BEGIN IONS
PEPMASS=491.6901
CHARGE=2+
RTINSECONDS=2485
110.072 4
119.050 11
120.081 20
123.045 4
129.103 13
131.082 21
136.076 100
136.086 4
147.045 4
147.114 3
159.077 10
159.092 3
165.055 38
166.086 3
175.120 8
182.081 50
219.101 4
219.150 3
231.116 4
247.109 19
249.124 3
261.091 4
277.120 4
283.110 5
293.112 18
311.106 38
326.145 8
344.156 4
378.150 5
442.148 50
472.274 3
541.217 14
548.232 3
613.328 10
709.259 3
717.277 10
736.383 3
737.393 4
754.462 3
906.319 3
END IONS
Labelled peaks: {"y(1) +Y": 182.081, "b(2) +M(ox)Y": 311.106, "b(3) +M": 442.148, "b(4) +V": 541.217, "y(2)-H2O": 293.112, "b(2)-CH4SO": 247.109, "b(3)-CH4SO": 378.150, "a(2)": 283.110, "int(MV)": 231.116, "int(ME)": 261.091, "imm(Y)": 136.076}
Peptide call: M(ox)YMVMEY, 0.95
Modifications: oxidation on M1
Mass error: +1.1 ppm
Intensity explained: 59%
Bond coverage: 4 of 6
Protein's organism: Homo sapiens

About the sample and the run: Organism: Homo sapiens. Method used for fragmentation: HCD.